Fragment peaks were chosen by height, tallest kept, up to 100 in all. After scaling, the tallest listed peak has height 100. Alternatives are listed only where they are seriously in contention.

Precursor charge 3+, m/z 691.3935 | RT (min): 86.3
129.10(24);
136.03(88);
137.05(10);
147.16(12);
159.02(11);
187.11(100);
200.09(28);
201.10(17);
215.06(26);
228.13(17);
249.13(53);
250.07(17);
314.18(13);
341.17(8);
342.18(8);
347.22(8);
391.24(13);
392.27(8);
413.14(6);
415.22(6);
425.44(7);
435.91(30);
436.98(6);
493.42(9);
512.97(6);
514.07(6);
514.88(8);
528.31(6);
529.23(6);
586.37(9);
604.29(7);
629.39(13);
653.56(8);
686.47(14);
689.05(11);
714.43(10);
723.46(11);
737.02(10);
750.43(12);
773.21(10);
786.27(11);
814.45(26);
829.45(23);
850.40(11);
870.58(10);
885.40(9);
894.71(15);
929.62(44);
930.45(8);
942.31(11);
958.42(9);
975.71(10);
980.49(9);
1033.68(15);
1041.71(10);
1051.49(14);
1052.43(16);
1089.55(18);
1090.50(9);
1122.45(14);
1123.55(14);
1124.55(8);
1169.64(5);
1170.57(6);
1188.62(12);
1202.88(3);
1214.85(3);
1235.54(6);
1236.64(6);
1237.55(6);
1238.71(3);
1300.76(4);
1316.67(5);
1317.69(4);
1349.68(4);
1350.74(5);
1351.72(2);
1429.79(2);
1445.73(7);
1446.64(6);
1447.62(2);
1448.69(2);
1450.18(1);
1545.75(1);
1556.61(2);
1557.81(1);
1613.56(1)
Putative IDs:
- TIAELVEQFNLPIEKTVK [99%]
Modifications: none; Molecular formula: C95H158N22O29; Error: +1.0 ppm; Share of listed intensity explained: 34%; Bonds covered: 11 of 17; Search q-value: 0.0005; Stretches of unproven order: T1-I2, A3-E4, N10-L11, P12-I13, E14-K15, T16-V17
Peak identities: 187.11 a2; 929.62 y16(2+); 814.45 y7; 215.06 b2; 129.10 y1-H2O; 829.45 y14(2+); 228.13 y2-H2O; 147.16 y1; 1188.62 y10; 723.46 y12(2+); 1041.71 y9; 714.43 y12-H2O(2+); 773.21 y13(2+); 347.22 y3; 604.29 y5; 1445.73 y12; 1446.64 y12 M+1; 528.31 b5; 415.22 b4; 1316.67 y11; 1317.69 y11 M+1

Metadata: Proteins were digested with trypsin. Run on Orbitrap Fusion, fragmented with HCD. Low-resolution MS/MS; allow 0.5 m/z on fragment masses.